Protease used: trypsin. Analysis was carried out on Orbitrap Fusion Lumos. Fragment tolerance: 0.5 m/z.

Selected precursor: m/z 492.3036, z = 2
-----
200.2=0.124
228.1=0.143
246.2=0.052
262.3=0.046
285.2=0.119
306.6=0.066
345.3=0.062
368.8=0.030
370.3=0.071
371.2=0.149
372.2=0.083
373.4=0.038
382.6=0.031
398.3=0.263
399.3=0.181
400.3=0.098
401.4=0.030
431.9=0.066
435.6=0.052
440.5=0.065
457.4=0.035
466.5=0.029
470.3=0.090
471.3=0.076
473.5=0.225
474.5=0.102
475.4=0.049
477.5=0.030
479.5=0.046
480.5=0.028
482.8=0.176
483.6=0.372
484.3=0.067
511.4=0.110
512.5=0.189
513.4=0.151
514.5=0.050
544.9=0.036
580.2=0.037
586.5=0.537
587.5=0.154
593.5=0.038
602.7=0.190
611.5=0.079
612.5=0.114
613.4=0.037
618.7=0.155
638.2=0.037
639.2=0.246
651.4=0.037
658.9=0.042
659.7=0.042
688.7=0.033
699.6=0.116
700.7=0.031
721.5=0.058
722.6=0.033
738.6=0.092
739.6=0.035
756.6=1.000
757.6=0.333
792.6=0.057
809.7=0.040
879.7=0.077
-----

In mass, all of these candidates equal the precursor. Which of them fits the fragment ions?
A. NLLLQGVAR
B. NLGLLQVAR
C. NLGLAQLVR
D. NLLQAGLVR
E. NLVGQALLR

Select B (NLGLLQVAR). Matched b and y ions by option: 8 for A, 14 for B, 8 for C, 4 for D and 6 for E.

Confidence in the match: secure
Peaks accounted for:
a2: 200.2
b2: 228.1
y2: 246.2
b3: 285.2
y3: 345.3
b4: 398.3
y4: 473.5
prec-H2O++: 483.6
b5: 511.4
y5: 586.5
y5 isotope: 587.5
y6: 699.6
y6 isotope: 700.7
b7-NH3: 721.5
b7-NH3 isotope: 722.6
b7: 738.6
y7: 756.6
y7 isotope: 757.6
b8-NH3: 792.6
b8: 809.7